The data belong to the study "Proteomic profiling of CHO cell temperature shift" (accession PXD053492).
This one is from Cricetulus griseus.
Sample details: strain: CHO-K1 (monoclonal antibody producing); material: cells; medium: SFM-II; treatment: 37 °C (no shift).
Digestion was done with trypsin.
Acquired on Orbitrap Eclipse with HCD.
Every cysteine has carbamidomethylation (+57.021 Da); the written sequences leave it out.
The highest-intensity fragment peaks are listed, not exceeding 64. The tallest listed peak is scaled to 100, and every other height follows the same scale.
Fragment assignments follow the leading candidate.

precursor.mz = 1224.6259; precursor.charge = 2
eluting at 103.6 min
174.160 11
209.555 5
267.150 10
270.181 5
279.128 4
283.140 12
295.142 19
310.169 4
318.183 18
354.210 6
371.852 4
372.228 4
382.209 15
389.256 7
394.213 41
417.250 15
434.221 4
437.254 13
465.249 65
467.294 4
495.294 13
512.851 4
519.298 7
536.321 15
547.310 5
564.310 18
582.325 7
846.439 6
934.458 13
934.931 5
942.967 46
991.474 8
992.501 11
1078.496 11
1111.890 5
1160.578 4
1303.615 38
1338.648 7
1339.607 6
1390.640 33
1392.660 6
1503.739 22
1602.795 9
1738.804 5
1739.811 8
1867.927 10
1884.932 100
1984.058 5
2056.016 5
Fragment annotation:
y4 434.221
y5 547.310
y10 934.458
y11 991.474
y12 1078.496
y14 1303.615
y15 1390.640
y16 1503.739
y17 1602.795
y20 1884.932
y20²⁺ 942.967
y21²⁺ 992.501
b2 295.142
b3 394.213
b4 465.249
b5 564.310
b8 846.439
y20-NH3 1867.927
a2 267.150
a4 437.254
a5 536.321
internal VAV 270.181
internal PGQ 283.140
internal FVA 318.183
internal VPGQ 382.209
internal FVAV 417.250
internal PGQVI 495.294
internal PGQVIS 582.325
Assignment: FFVAVPGQVISPQSGSGGADLTADK
ID confidence: secure
Modified residues: none | Elemental formula: C109H170N28O36 | Share of listed intensity explained: 83% | Precursor neutral mass: 2447.237 Da